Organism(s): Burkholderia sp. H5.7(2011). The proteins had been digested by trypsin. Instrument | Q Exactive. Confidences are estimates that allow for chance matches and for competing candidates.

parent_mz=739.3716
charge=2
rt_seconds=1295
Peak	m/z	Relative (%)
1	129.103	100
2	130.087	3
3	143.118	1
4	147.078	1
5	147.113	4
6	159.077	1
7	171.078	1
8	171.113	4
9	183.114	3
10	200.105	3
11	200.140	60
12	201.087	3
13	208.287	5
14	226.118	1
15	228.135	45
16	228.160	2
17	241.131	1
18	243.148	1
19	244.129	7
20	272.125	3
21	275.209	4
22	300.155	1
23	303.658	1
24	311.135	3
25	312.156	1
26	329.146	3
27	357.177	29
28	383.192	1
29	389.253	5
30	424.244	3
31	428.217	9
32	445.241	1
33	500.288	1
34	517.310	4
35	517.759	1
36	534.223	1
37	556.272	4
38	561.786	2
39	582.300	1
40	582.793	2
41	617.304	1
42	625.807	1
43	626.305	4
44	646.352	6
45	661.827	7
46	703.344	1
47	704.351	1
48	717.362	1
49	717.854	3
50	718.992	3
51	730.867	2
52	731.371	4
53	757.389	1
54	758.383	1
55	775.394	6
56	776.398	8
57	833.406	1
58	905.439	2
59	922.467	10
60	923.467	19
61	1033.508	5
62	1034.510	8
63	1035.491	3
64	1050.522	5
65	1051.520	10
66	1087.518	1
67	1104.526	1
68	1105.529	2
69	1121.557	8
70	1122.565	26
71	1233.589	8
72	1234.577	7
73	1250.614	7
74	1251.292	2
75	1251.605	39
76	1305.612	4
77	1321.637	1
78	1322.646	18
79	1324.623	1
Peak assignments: 147.113 -> y1 | 275.209 -> y2 | 389.253 -> y3 | 517.310 -> y4 | 646.352 -> y5 | 775.394 -> y6 | 922.467 -> y7 | 1050.522 -> y8 | 1121.557 -> y9 | 1250.614 -> y10 | 625.807 -> y10++ | 1321.637 -> y11 | 228.135 -> b2 | 357.177 -> b3 | 428.217 -> b4 | 556.272 -> b5 | 703.344 -> b6 | 130.087 -> y1-NH3 | 500.288 -> y4-NH3 | 757.389 -> y6-H2O | 905.439 -> y7-NH3 | 1033.508 -> y8-NH3 | 1104.526 -> y9-NH3 | 1233.589 -> y10-NH3 | 129.103 -> a1 | 200.140 -> a2 | 730.867 -> p-NH3++ | 200.105 -> internal-AQ | 201.087 -> internal-AE | 243.148 -> internal-NK | 272.125 -> internal-AEA | 311.135 -> internal-EAQ-H2O | 329.146 -> internal-EAQ | 534.223 -> internal-QFEE | 1105.529 -> y9-NH3 M+1
Top candidate: [Carbamidomethyl]-VAEAQFEEQNKK
Est. probability: 90%
PTMs: carbamidomethylation on the N-terminus; Elemental formula: C63H100N18O23; Theoretical neutral mass: 1476.7209 Da; Precursor error: +5.3 ppm; Cleavages seen: 11 of 11; Residues the ladder does not order: none